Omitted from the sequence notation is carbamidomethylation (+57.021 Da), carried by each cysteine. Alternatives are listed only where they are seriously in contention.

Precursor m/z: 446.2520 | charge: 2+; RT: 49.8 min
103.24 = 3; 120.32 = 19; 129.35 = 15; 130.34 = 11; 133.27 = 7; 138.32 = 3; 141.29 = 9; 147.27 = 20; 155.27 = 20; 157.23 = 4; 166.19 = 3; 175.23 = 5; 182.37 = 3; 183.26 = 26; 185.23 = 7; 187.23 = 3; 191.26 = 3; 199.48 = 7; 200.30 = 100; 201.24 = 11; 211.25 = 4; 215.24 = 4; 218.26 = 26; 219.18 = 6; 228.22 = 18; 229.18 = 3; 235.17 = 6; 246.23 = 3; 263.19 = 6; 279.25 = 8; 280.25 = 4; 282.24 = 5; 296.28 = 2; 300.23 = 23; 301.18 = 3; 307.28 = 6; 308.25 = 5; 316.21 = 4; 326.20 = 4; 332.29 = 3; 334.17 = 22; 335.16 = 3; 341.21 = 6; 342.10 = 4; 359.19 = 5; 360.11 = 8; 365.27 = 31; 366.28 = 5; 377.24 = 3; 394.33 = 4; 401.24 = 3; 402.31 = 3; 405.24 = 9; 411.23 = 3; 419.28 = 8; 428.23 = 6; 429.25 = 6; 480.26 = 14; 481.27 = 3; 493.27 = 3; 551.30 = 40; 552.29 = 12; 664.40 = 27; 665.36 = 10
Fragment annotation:
y1: 147.27
a2 or y2-H2O: 200.30
b2-NH3: 211.25
y2: 218.26
b2: 228.22
b3: 341.21
y3: 365.27
y3 isotope: 366.28
b4-H2O: 394.33
y4: 480.26
y4 isotope: 481.27
y5: 551.30
y5 isotope: 552.29
y6: 664.40
y6 isotope: 665.36
Proposed sequence: NLIADFAK
Match probability: 99%
Modifications: none | Formula: C41H66N10O12 | Monoisotopic mass: 890.4862 Da | Precursor mass error: +3.7 ppm | Explained intensity: 48% | Bonds covered: 6 of 7 | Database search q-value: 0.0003 | Organism: Trypanosoma brucei | Residues whose order the peaks leave open: N1-L2

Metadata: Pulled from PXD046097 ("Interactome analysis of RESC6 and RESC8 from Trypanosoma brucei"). The sample was obtained from Trypanosoma brucei. Proteolysis: trypsin. The peptide ions were fragmented by HCD; the mass spectrometer was Orbitrap Fusion Lumos. Fragment masses are of low resolution, good to about 0.5 m/z.